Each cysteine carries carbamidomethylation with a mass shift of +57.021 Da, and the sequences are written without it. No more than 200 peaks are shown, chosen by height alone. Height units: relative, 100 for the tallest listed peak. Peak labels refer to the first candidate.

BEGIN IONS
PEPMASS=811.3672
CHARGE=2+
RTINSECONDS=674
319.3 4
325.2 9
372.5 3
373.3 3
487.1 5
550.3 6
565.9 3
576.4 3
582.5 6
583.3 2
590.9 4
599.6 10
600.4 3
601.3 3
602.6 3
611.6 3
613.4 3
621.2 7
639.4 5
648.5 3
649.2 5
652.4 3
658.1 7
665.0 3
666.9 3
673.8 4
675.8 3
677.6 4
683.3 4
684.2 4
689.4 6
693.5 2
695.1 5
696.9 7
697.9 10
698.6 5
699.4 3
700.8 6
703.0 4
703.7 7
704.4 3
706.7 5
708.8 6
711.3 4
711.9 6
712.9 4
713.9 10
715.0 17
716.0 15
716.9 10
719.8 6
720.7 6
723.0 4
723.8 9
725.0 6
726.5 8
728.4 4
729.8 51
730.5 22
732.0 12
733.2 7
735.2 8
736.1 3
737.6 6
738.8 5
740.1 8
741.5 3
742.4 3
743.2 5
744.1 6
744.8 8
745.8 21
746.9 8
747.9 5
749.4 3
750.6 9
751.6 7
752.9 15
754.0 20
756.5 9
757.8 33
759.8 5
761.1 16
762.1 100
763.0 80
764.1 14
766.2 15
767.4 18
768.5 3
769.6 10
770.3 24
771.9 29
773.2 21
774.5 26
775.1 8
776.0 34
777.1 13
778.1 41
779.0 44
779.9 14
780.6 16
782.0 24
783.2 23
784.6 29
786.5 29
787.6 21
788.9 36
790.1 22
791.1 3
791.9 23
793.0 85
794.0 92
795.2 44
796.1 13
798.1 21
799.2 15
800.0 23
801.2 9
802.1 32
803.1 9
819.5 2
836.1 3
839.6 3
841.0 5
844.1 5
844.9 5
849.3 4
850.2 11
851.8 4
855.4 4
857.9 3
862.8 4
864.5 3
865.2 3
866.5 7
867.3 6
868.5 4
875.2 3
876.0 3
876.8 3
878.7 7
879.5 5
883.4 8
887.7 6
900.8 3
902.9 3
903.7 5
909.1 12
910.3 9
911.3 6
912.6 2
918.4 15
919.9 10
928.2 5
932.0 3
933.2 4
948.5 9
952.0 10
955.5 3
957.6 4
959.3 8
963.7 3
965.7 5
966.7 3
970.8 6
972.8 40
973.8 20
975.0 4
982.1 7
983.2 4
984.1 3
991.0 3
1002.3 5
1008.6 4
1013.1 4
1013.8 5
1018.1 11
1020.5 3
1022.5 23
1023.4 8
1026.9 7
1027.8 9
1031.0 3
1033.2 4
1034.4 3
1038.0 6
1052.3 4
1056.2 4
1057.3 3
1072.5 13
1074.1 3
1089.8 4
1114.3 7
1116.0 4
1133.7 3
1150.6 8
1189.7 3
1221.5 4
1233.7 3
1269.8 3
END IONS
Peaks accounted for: 319.3 is y3, 550.3 is y5, 621.2 is y6, 1022.5 is y10, 1150.6 is y11, 1221.5 is y12, 762.1 is y15^2, 1072.5 is b11, 639.4 is b7-H2O, 802.1 is precursor-H2O^2, 1023.4 is y10+i
Best candidate: VTAEAQGSQEACAGSR (confidence 90%)
Modified residues: only the fixed ones
Monoisotopic mass: 1620.7162 Da
Precursor error: +2.2 ppm
Intensity explained: 10%
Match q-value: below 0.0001

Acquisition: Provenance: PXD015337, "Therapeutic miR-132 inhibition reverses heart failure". Sample: Rattus norvegicus. Sample conditions: material: neonatal rat cardiomyocytes, membrane protein fraction. The enzyme used for digestion was trypsin. Instrument | Orbitrap Fusion Lumos. Fragment m/z values are accurate only to about 0.5.